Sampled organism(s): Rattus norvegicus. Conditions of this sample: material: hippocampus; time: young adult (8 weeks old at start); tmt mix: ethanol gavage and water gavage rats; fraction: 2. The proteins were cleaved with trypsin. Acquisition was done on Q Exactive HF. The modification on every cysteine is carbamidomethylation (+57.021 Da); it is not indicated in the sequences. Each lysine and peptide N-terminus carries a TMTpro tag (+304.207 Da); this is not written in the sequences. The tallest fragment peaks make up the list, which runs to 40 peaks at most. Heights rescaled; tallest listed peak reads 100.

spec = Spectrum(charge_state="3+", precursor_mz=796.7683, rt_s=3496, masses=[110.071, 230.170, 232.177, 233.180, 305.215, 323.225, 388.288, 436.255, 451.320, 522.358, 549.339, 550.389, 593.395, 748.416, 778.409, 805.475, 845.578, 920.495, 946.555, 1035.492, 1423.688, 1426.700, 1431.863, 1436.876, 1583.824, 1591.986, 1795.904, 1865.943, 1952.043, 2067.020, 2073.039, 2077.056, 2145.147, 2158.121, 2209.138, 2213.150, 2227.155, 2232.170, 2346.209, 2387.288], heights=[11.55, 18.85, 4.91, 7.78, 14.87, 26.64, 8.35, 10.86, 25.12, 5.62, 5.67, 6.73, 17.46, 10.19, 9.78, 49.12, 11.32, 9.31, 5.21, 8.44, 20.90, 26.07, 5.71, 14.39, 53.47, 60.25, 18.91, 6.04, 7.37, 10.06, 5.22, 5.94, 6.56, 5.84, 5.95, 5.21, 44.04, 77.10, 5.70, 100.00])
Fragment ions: 451.320 y1 +K, 522.358 y2 +A, 593.395 y3 +A, 805.475 y5 +PD, 920.495 y6 +D, 436.255 b1 +M, 549.339 b2 +L, 778.409 b5 +GGD, 1583.824 b9, 1795.904 b11 +PD, 305.215 cleaved tag
Proposed peptide: MLGGDEEKDPDAAK
Reliability: 99%
PTMs: only the fixed ones | Bonds covered: 8 of 13 | Species: Rattus norvegicus | Precursor neutral mass: 2387.283 Da